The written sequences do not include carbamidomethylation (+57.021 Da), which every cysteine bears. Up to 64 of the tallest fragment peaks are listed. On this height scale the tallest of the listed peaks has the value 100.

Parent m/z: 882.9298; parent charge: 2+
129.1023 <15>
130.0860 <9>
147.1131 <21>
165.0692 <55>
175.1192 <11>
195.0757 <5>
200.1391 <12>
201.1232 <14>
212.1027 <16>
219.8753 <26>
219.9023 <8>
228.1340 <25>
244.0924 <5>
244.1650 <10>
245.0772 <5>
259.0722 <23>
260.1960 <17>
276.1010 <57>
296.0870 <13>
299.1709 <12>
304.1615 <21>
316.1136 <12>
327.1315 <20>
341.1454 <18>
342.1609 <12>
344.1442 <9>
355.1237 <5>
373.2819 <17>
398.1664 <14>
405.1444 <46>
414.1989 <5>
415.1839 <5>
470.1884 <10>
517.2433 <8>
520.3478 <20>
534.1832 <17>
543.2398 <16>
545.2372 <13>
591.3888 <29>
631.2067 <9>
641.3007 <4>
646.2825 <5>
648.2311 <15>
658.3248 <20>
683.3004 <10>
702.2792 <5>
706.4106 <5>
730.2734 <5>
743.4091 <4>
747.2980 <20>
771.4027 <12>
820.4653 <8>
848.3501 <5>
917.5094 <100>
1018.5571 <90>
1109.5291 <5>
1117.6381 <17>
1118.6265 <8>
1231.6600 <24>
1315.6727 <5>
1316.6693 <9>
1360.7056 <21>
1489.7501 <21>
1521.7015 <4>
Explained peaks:
y1 147.1131
y2 260.1960
y3 373.2819
y4 520.3478
y5 591.3888
y6 706.4106
y7 820.4653
y8 917.5094
y9 1018.5571
y10 1117.6381
y11 1231.6600
y12 1360.7056
y13 1489.7501
b2 276.1010
b3 405.1444
b4 534.1832
b5 648.2311
b6 747.2980
b7 848.3501
y1-H2O 129.1023
y1-NH3 130.0860
b2-CH4SO 212.1027
b2-NH3 259.0722
b3-CH4SO 341.1454
b4-CH4SO 470.1884
b5-NH3 631.2067
b6-CH4SO 683.3004
b6-NH3 730.2734
internal VT 201.1232
internal EN 244.0924
internal PND 327.1315
internal PNDA 398.1664
internal PNDAF 545.2372
Top hit: M(ox)QEENVTPNDAFLLK (0.99)
Modifications: oxidation on M1 | Elemental formula: C76H121N19O27S | Calculated monoisotopic mass: 1763.8400 Da | Precursor error: +2.9 ppm | Explained intensity: 67% | Backbone bonds with an ion: 13 of 14 | From protein: Leucine-rich PPR motif-containing protein, mitochondrial (bsf, Q9VJ86) | Position in protein: 984-998 | Organism: Drosophila melanogaster | Order not fixed by the main ion series: M1-Q2

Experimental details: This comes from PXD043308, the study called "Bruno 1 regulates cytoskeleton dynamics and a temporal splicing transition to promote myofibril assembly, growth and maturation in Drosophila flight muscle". Sampled organism(s): Drosophila melanogaster. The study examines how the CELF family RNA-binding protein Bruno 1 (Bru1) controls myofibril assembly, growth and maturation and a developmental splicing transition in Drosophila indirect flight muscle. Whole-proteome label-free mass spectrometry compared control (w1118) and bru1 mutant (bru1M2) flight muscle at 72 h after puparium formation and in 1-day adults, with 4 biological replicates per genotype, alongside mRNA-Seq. Sample details: material: flight muscle. enzyme=trypsin. Acquisition details: instrument Q Exactive HF, fragmentation HCD.